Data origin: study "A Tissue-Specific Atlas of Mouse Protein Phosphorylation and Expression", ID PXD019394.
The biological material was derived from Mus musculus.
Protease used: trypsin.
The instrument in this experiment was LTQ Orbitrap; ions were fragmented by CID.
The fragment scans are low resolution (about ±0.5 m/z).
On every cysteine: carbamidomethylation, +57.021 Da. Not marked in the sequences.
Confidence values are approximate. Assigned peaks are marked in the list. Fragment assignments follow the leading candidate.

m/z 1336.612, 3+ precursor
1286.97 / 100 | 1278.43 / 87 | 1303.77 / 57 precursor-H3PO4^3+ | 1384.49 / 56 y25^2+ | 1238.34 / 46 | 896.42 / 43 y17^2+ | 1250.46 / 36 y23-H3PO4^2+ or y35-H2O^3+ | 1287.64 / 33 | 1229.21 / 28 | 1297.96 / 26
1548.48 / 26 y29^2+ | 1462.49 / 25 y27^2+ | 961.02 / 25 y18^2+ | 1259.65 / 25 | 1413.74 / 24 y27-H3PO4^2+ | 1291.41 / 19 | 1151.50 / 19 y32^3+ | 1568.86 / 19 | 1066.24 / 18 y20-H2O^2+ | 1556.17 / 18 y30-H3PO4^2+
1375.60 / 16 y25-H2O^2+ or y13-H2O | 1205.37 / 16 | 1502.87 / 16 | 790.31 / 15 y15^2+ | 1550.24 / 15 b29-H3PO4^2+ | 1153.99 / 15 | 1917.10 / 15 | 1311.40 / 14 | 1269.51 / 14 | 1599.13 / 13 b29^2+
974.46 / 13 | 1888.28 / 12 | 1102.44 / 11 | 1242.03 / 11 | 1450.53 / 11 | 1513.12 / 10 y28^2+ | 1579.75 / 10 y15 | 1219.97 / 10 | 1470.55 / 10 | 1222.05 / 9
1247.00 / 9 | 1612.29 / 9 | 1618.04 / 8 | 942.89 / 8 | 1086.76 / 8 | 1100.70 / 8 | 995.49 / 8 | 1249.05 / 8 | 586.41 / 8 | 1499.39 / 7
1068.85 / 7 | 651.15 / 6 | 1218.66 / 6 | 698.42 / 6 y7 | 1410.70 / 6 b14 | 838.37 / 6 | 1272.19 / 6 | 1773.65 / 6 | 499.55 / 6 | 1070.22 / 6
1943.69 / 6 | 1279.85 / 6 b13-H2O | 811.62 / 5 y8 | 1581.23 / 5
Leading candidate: LQDISELLATGVGLS(ph)DS(ph)EVEPDGEHNTTELPQAVAGR
Chance of being right: 90%
Chemical formula: C162H265N45O69P2; Matched intensity: 39%; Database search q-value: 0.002; Protein match: Suppressor of SWI4 1 homolog (Ppan, Q91YU8); Taxon: Mus musculus; Residues the ladder does not order: L1-S5, E6-L8, G11-V12, G13-L14, S15-V19, P21-D22, G23-E29, P31-R37